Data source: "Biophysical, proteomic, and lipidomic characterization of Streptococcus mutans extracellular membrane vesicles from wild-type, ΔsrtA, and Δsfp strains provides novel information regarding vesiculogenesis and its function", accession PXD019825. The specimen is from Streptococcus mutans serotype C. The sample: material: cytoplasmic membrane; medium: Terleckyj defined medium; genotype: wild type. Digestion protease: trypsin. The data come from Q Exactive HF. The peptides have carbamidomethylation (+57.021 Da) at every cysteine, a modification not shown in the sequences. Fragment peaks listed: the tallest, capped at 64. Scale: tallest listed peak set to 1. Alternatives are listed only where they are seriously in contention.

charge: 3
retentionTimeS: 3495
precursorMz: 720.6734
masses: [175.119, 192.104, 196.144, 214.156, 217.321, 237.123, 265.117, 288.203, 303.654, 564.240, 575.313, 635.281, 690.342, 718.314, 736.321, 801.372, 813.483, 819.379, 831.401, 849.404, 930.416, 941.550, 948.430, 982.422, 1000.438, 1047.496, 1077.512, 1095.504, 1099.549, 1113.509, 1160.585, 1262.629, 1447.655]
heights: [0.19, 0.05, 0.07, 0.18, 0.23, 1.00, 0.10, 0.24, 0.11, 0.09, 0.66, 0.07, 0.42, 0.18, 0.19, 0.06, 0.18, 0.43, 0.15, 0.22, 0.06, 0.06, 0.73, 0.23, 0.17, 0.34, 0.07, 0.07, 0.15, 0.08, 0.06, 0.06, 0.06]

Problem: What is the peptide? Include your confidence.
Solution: TYPVDHDATIVEEDGTEIR (0.99)

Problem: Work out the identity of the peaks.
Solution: 175.119 is y1, 237.123 is a2, 265.117 is b2, 288.203 is y2, 564.240 is int(PVDHD), 575.313 is y5, 635.281 is int(PVDHDA), 690.342 is y6, 801.372 is y7-H2O, 819.379 is y7, 930.416 is y8-H2O, 948.430 is y8, 982.422 is b9-H2O, 1000.438 is b9, 1047.496 is y9, 1095.504 is b10-H2O, 1113.509 is b10, 1160.585 is y10